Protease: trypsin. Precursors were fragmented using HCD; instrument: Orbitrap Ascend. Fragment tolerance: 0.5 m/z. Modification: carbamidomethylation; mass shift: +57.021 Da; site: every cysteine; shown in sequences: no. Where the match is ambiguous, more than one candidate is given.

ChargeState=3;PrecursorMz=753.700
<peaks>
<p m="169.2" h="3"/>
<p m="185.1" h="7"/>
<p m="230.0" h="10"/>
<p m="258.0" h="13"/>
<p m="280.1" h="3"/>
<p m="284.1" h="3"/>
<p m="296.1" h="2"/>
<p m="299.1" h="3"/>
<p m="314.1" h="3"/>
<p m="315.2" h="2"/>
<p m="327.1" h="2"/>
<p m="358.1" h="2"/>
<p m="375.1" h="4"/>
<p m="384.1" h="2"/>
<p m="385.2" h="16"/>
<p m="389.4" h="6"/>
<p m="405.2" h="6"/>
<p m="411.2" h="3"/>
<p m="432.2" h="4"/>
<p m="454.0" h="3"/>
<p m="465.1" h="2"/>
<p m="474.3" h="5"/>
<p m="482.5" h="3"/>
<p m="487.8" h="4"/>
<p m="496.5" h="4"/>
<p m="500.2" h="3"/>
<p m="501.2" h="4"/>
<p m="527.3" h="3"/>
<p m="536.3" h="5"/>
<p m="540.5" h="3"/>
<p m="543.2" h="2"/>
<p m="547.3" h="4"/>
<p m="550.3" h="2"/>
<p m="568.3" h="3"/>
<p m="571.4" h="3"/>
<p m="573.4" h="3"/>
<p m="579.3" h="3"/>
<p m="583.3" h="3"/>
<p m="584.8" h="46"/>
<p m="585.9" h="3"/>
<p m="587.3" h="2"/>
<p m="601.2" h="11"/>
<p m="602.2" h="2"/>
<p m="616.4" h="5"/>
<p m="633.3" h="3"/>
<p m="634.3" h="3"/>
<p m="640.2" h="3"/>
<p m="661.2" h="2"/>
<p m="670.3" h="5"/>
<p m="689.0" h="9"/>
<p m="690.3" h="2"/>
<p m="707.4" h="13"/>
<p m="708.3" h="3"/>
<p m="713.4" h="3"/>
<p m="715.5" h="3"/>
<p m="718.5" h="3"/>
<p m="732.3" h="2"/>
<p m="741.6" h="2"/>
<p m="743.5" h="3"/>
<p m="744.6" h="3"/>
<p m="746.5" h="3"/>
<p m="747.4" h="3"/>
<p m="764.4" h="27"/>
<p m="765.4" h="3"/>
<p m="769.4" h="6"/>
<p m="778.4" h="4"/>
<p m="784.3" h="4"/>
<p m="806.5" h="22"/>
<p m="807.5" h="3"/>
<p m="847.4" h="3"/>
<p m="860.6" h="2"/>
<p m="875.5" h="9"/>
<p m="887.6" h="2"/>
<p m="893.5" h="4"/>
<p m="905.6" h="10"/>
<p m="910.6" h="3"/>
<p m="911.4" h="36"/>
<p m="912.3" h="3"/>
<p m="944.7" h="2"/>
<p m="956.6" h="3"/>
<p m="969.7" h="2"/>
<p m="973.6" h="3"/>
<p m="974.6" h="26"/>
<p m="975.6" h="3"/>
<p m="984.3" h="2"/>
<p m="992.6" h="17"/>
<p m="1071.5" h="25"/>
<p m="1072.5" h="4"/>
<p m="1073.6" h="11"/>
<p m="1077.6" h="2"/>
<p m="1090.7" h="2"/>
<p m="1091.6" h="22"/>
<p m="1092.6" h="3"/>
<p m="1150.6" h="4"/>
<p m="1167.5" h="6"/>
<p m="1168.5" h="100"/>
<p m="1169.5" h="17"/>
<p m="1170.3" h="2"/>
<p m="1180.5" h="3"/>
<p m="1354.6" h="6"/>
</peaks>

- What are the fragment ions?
  185.1 (y1), 314.1 (y2), 385.2 (y3), 432.2 (b4), 500.2 (y4), 547.3 (b5), 583.3 (y5-H2O), 584.8 (y9++), 601.2 (y5), 602.2 (y5 iso1), 707.4 (b6), 708.3 (b6 iso1), 764.4 (y6), 765.4 (y6 iso1), 806.5 (b7), 807.5 (b7 iso1), 893.5 (y7-H2O), 905.6 (b8), 911.4 (y7), 912.3 (y7 iso1), 974.6 (b9-H2O), 975.6 (b9-H2O iso1), 992.6 (b9), 1071.5 (y8), 1072.5 (y8 iso1), 1073.6 (b10-H2O), 1091.6 (b10), 1092.6 (b10 iso1), 1168.5 (y9), 1169.5 (y9 iso1), 1354.6 (y11)

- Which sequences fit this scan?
  K(+8)PVVDCVVSVPCFYTDAER(+10)
Certainty: high

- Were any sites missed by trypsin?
  No missed cleavages.

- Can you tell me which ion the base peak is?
  Peak m/z 1168.5 -> y9: the last 9 residues (PCFYTDAER), charge 1+.

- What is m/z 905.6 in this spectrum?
  The identity of the m/z 905.6 peak is b8: the first 8 residues (KPVVDCVV), charge 1+.